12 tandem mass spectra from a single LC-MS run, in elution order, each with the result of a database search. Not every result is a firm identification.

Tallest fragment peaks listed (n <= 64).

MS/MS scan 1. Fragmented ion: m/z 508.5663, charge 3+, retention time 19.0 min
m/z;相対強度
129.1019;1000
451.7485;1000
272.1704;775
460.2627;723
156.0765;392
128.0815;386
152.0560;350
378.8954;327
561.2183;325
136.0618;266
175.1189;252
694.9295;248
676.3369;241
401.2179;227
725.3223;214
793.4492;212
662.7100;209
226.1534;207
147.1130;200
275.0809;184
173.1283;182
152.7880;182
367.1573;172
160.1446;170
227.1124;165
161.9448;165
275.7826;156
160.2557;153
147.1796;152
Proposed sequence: no peptide assigned

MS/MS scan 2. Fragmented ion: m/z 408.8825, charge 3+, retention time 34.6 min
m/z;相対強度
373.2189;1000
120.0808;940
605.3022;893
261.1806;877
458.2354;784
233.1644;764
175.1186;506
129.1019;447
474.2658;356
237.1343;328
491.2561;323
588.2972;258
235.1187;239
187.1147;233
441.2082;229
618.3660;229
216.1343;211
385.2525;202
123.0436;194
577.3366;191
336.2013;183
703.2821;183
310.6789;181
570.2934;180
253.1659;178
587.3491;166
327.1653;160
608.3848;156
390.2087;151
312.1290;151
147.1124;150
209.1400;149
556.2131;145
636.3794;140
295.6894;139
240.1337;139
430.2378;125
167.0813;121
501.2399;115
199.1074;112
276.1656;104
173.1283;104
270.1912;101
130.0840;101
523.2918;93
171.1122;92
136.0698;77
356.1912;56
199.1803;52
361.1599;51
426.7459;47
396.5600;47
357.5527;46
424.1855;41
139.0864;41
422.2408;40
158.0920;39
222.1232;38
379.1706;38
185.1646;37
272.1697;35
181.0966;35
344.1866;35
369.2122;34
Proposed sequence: QKSLT[+79.9663]LTPTR
Probability correct: 0.95
Also possible: QKS[+79.9663]LTLTPTR [0.05]
The doubt is over which residue is modified.
Formula: C49H90N15O19P
Monoisotopic mass: 1223.6275 Da
Source protein: Girdin (CCDC88A, Q3V6T2)
Species: Homo sapiens
Marked peaks (top candidate): 120.0808 [b2-H2O^2+]; 158.0920 [y1-NH3]; 175.1186 [y1]; 187.1147 [y3^2+]; 240.1337 [b2-NH3]; 276.1656 [y2]; 327.1653 [b3-NH3]; 356.1912 [y3-NH3]; 373.2189 [y3]; 474.2658 [y4]; 587.3491 [y5]

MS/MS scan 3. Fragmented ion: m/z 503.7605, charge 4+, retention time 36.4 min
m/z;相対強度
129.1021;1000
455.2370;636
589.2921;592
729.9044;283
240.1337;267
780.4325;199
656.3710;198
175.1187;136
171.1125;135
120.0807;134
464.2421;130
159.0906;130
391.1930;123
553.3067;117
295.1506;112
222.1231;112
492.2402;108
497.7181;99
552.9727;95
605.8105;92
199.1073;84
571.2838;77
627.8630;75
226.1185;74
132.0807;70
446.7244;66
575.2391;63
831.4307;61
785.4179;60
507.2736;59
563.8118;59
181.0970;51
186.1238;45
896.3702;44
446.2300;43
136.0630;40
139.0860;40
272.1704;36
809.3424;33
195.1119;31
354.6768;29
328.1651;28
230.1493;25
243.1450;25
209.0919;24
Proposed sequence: EKPTFGKLS[+79.9663]INKPTSER
Probability correct: 0.99
Formula: C85H143N24O30P
Monoisotopic mass: 2011.0140 Da
Source protein: Kinetochore protein NDC80 homolog (NDC80, O14777)
Species: Homo sapiens
Marked peaks: 120.0807 [imm(F)]; 171.1125 [int PT-CO]; 175.1187 [y1]; 181.0970 [int PT-H2O]; 186.1238 [int GK]; 199.1073 [int PT]; 230.1493 [a2]; 240.1337 [b2-H2O]; 243.1450 [int NK]; 295.1506 [y5^2+]; 391.1930 [y3]; 492.2402 [y4]; 507.2736 [y9-H3PO4^2+]; 563.8118 [y10-H3PO4^2+]; 571.2838 [y5-H2O]; 589.2921 [y5]; 627.8630 [y11-H3PO4^2+]; 656.3710 [y12-H3PO4^2+]; 729.9044 [y13-H3PO4^2+]; 780.4325 [y14-H3PO4^2+]; 831.4307 [y7]

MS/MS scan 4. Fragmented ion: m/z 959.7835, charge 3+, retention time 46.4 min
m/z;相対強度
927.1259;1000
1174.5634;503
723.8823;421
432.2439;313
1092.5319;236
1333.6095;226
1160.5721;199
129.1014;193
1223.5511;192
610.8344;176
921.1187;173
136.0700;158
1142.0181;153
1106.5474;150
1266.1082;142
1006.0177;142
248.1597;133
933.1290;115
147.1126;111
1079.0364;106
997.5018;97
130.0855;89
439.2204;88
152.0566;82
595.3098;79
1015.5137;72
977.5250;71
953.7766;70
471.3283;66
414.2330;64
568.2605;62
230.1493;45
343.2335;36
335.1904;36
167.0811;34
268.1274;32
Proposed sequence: [-17.0265]-QVDLESNPQNRS[+79.9663]PESRPSVVYPSTK
Probability correct: 0.90
Formula: C119H190N35O46P
Monoisotopic mass: 2876.3342 Da
Source protein: Probable helicase with zinc finger domain (HELZ, P42694)
Species: Homo sapiens
Marked peaks: 129.1014 [y1-H2O]; 130.0855 [y1-NH3]; 147.1126 [y1]; 230.1493 [y2-H2O]; 248.1597 [y2]; 335.1904 [y3]; 414.2330 [y4-H2O]; 432.2439 [y4]; 439.2204 [b4]; 568.2605 [b5]; 595.3098 [y5]; 610.8344 [y11^2+]; 723.8823 [y13^2+]; 927.1259 [parent-H3PO4^3+]; 953.7766 [parent-H2O^3+]; 977.5250 [y9]; 1006.0177 [y18-H3PO4^2+]; 1106.5474 [y20-H3PO4^2+]; 1142.0181 [b20^2+]; 1174.5634 [b21-H3PO4^2+]; 1223.5511 [b21^2+]; 1333.6095 [b12-H3PO4]

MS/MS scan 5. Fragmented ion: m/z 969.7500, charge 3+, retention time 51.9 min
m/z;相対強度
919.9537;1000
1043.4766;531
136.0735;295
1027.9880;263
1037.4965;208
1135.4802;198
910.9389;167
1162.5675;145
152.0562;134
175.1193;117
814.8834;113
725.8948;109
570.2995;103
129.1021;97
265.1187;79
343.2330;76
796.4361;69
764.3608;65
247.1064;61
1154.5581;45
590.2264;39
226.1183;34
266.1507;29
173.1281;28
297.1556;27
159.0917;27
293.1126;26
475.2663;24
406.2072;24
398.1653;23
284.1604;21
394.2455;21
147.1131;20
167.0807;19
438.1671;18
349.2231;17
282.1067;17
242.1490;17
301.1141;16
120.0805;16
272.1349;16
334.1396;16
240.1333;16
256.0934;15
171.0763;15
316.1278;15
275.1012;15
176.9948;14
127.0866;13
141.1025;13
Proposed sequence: EYYS[+79.9663]TESEPLTNGGQKPSSSDTFFR
Probability correct: 0.65
Also possible: EYYST[+79.9663]ESEPLTNGGQKPSSSDTFFR [0.15]; EYY[+79.9663]STESEPLTNGGQKPSSSDTFFR [0.10]
The doubt is over which residue is modified.
Source protein: Bridge-like lipid transfer protein family member 3B (BLTP3B, A0JNW5)
Species: Homo sapiens
Marked peaks (top candidate): 120.0805 [imm(F)]; 136.0735 [imm(Y)]; 175.1193 [y1]; 265.1187 [a2]; 275.1012 [b2-H2O]; 293.1126 [b2]; 438.1671 [b3-H2O]; 570.2995 [y4]; 764.3608 [y14^2+]; 814.8834 [y15^2+]; 910.9389 [y17-H2O^2+]; 919.9537 [y17^2+]; 1027.9880 [y19^2+]; 1043.4766 [y9]

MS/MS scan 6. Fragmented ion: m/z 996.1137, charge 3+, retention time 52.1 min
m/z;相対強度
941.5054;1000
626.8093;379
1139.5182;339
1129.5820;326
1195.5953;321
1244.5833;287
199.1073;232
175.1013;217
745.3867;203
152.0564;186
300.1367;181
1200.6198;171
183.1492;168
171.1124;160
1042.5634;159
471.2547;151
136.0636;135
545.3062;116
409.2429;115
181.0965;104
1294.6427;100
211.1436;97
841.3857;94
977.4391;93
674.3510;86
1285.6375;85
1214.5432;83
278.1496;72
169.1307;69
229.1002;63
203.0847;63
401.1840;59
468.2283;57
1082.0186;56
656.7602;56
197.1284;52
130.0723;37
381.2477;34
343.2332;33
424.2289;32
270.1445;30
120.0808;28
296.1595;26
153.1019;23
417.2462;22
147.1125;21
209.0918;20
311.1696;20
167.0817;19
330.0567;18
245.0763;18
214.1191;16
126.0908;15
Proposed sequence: MAPTPIPTRS[+79.9663]PSDS[+79.9663]STASTPVAEQIER
Probability correct: 0.20
Also possible: MAPTPIPTRS[+79.9663]PS[+79.9663]DSSTASTPVAEQIER [0.20]; MAPTPIPTRS[+79.9663]PSDSS[+79.9663]TASTPVAEQIER [0.15]; MAPTPIPT[+79.9663]RS[+79.9663]PSDSSTASTPVAEQIER [0.10]
The doubt is over which residue is modified.
Marked peaks (top candidate): 171.1124 [int VA]; 181.0965 [int PT-H2O]; 183.1492 [int PI-CO]; 197.1284 [int PV]; 199.1073 [int PT]; 203.0847 [b2]; 211.1436 [int PI]; 270.1445 [int APT]; 278.1496 [int PTP-H2O]; 296.1595 [int PTP]; 300.1367 [b3]; 401.1840 [b4]; 409.2429 [int PTPI]; 417.2462 [y3]; 471.2547 [y8^2+]; 545.3062 [y4]; 674.3510 [y5]; 745.3867 [y6]; 941.5054 [y8]; 1042.5634 [y9]; 1129.5820 [y10]; 1139.5182 [y21-H3PO4^2+]; 1200.6198 [y11]; 1244.5833 [y23-H3PO4^2+]

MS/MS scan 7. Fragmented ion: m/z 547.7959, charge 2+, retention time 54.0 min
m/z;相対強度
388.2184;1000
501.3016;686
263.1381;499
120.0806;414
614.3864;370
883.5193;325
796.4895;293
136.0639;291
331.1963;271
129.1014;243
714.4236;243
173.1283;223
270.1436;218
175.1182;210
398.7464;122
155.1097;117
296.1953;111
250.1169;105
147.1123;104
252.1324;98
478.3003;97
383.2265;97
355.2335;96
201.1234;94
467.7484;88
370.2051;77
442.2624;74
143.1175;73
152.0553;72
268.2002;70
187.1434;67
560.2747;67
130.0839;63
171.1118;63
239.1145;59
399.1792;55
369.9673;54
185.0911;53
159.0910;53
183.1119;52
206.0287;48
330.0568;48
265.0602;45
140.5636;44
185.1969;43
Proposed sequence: LSS[+79.9663]LIIGPSK
Probability correct: 0.98
Formula: C46H84N11O17P
Monoisotopic mass: 1093.5784 Da
Source protein: La-related protein 4B (LARP4B, Q92615)
Species: Homo sapiens
Marked peaks: 129.1014 [y1-H2O]; 130.0839 [y1-NH3]; 143.1175 [int IG-CO]; 147.1123 [y1]; 171.1118 [int IG]; 173.1283 [a2]; 183.1119 [b2-H2O]; 185.0911 [int PS]; 201.1234 [b2]; 270.1436 [b3-H3PO4]; 331.1963 [y3]; 355.2335 [y7-H2O^2+]; 370.2051 [y4-H2O]; 383.2265 [b4-H3PO4]; 388.2184 [y4]; 398.7464 [y8-H3PO4^2+]; 442.2624 [y9-H3PO4^2+]; 501.3016 [y5]; 614.3864 [y6]; 796.4895 [y8-H3PO4]; 883.5193 [y9-H3PO4]

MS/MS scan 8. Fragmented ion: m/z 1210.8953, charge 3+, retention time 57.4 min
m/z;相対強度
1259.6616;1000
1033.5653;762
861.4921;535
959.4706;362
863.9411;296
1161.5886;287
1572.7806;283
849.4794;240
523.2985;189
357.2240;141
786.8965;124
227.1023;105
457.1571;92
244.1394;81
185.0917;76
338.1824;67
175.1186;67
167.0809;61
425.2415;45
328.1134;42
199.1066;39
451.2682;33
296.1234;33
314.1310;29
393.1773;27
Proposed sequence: SRIPS[+79.9663]PLQPEMQGTPDDEPSEPEPSPSTLIYR
Probability correct: 0.90
Formula: C153H241N40O58PS
Monoisotopic mass: 3629.6597 Da
Source protein: Protein lin-37 homolog (LIN37, Q96GY3)
Species: Homo sapiens
Marked peaks: 167.0809 [int PS-H2O]; 175.1186 [y1]; 185.0917 [int PS]; 199.1066 [int TP]; 227.1023 [int PE]; 244.1394 [b2]; 328.1134 [int PDD]; 338.1824 [y2]; 357.2240 [b3]; 425.2415 [y7^2+]; 451.2682 [y3]; 457.1571 [int PDDE]; 523.2985 [b5-H3PO4]; 786.8965 [y14^2+]; 849.4794 [y7]; 861.4921 [b8-H3PO4]; 959.4706 [b8]; 1033.5653 [y9]; 1259.6616 [y11]; 1572.7806 [y14]

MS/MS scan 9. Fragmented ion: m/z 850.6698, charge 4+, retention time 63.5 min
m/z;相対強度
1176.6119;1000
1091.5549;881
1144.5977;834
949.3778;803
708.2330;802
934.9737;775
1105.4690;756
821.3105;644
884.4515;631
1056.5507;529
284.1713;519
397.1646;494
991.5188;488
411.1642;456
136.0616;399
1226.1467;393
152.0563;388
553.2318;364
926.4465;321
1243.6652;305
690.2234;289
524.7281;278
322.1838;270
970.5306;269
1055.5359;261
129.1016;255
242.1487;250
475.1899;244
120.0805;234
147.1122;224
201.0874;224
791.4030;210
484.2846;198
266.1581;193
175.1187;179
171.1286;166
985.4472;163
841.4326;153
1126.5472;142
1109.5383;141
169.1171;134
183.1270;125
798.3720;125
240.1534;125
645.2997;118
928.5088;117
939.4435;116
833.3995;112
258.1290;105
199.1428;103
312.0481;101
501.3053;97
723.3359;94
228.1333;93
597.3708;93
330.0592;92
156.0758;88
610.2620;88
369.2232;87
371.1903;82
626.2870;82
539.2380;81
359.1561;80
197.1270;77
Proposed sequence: HT[+79.9663]STSNIQVGLAELTSVSNHVSSPFELSIHK
Probability correct: 0.50
Also possible: HTS[+79.9663]TSNIQVGLAELTSVSNHVSSPFELSIHK [0.25]; HTST[+79.9663]SNIQVGLAELTSVSNHVSSPFELSIHK [0.15]; HTSTS[+79.9663]NIQVGLAELTSVSNHVSSPFELSIHK [0.05]
The doubt is over which residue is modified.
Source protein: Leucine zipper protein 1 (LUZP1, Q86V48)
Species: Homo sapiens
Marked peaks (top candidate): 120.0805 [imm(F)]; 129.1016 [y1-H2O]; 147.1122 [y1]; 201.0874 [int AE]; 228.1333 [int NI]; 242.1487 [int IQ]; 266.1581 [y2-H2O]; 284.1713 [y2]; 371.1903 [int GLAE]; 411.1642 [b7^2+]; 475.1899 [b8^2+]; 484.2846 [y4]; 524.7281 [b9^2+]; 553.2318 [b10^2+]; 597.3708 [y5]; 610.2620 [b6-H3PO4]; 645.2997 [b12^2+]; 690.2234 [b6-H2O]; 708.2330 [b6]; 723.3359 [b7-H3PO4]; 791.4030 [y14^2+]; 821.3105 [b7]; 884.4515 [y16^2+]; 934.9737 [y17^2+]; 949.3778 [b8]; 970.5306 [y8]; 991.5188 [y18^2+]; 1091.5549 [y20^2+]; 1105.4690 [b10]; 1144.5977 [y10]; 1176.6119 [y22^2+]; 1226.1467 [y23^2+]; 1243.6652 [y11]

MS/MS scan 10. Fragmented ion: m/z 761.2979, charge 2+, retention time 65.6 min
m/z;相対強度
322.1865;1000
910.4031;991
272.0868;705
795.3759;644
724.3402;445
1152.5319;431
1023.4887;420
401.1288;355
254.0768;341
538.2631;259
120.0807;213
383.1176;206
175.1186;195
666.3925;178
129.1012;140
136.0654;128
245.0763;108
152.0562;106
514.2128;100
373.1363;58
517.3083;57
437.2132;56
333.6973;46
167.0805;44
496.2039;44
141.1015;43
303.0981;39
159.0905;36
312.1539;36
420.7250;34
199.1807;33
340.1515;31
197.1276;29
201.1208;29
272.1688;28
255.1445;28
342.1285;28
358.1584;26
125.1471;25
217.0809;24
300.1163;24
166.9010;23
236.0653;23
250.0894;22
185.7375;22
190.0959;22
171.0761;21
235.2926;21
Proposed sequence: S[+79.9663]SDELDAWTDFR
Probability correct: 0.60
Also possible: SS[+79.9663]DELDAWTDFR [0.35]
The doubt is over which residue is modified.
Source protein: Forkhead box protein O3 (FOXO3, O43524)
Species: Homo sapiens
Marked peaks (top candidate): 120.0807 [imm(F)]; 159.0905 [imm(W)]; 175.1186 [y1]; 217.0809 [int TD]; 245.0763 [int DE]; 272.0868 [b3-H3PO4]; 322.1865 [y2]; 340.1515 [int DEL-H2O]; 358.1584 [int DEL]; 401.1288 [b4-H3PO4]; 437.2132 [y3]; 514.2128 [b5-H3PO4]; 538.2631 [y4]; 724.3402 [y5]; 795.3759 [y6]; 910.4031 [y7]; 1023.4887 [y8]; 1152.5319 [y9]

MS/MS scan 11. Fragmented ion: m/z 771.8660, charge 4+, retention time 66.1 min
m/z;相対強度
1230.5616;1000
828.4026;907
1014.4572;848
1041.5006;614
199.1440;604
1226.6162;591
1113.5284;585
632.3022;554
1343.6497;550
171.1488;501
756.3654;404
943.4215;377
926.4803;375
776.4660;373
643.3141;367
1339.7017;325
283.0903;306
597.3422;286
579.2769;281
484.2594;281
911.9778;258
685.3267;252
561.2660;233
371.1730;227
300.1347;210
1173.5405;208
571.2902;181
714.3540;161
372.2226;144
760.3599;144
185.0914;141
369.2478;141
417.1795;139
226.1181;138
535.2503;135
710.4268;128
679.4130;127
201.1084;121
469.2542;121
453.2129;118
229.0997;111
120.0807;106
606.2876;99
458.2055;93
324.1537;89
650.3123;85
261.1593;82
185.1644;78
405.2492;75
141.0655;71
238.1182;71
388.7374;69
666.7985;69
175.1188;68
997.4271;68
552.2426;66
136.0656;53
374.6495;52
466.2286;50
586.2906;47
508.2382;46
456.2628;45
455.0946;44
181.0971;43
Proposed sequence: TT[+79.9663]PPEAAQNGQSPMAALILVADNAGGSHASK
Probability correct: 0.45
Also possible: TTPPEAAQNGQS[+79.9663]PMAALILVADNAGGSHASK [0.35]; T[+79.9663]TPPEAAQNGQSPMAALILVADNAGGSHASK [0.10]
The doubt is over which residue is modified.
Source protein: Interferon regulatory factor 2-binding protein 2 (IRF2BP2, Q7Z5L9)
Species: Homo sapiens
Marked peaks (top candidate): 185.0914 [b2-H3PO4]; 324.1537 [int PPE]; 371.1730 [int PMAA]; 466.2286 [int PPEAA]; 484.2594 [int PMAAL]; 508.2382 [b5-H3PO4]; 579.2769 [b6-H3PO4]; 586.2906 [y6]; 597.3422 [int PMAALI]; 643.3141 [y7]; 650.3123 [b7-H3PO4]; 714.3540 [y8]; 828.4026 [y9]; 911.9778 [y19^2+]; 943.4215 [y10]; 997.4271 [y11-NH3]; 1014.4572 [y11]; 1113.5284 [y12]; 1226.6162 [y13]; 1339.7017 [y14]
Probably co-isolated: VVIGMDVAASEFFR (2+, m/z 770.89): 175.1188 [y1]; 199.1440 [b2]; 369.2478 [b4]; 469.2542 [y3]; 685.3267 [y5]; 756.3654 [y6]; 1041.5006 [y9]

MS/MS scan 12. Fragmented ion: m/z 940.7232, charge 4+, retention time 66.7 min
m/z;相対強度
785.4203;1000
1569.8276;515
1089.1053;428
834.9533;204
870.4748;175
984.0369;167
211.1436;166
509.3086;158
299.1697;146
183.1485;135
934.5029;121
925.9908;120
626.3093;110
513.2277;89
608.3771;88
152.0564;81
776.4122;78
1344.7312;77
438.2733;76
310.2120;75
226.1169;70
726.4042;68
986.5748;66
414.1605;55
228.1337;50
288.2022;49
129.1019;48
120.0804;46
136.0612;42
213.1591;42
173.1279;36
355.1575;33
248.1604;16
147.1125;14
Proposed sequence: S[+79.9663]ASGEVLGSWGGSGGTIPIVQAVPQGAETPRPLFQTK
Probability correct: 0.40
Also possible: SAS[+79.9663]GEVLGSWGGSGGTIPIVQAVPQGAETPRPLFQTK [0.30]; SASGEVLGSWGGS[+79.9663]GGTIPIVQAVPQGAETPRPLFQTK [0.10]; SASGEVLGS[+79.9663]WGGSGGTIPIVQAVPQGAETPRPLFQTK [0.10]
The doubt is over which residue is modified.
Source protein: Protein Shroom1 (SHROOM1, Q2M3G4)
Species: Homo sapiens
Marked peaks (top candidate): 120.0804 [imm(F)]; 129.1019 [y1-H2O]; 147.1125 [y1]; 183.1485 [int IP-CO]; 211.1436 [int IP]; 213.1591 [int VL]; 226.1169 [int PQ]; 228.1337 [int VQ]; 248.1604 [y2]; 299.1697 [int VQA]; 310.2120 [int PIV]; 414.1605 [b5-H3PO4]; 438.2733 [int PIVQ]; 509.3086 [int PIVQA]; 513.2277 [b6-H3PO4]; 608.3771 [int PIVQAV]; 626.3093 [b7-H3PO4]; 726.4042 [y20^3+]; 776.4122 [y14-H2O^2+]; 785.4203 [y14^2+]; 834.9533 [y15^2+]; 870.4748 [y16^2+]; 925.9908 [y17-NH3^2+]; 934.5029 [y17^2+]; 984.0369 [y18^2+]; 986.5748 [y8]; 1089.1053 [y20^2+]; 1344.7312 [y12]; 1569.8276 [y14]

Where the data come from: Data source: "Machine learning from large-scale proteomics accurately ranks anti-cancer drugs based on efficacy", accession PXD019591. The sample is from Homo sapiens. Conditions of this sample: material: cancer cell line. The digestion used trypsin. The peptides were measured on Q Exactive Plus.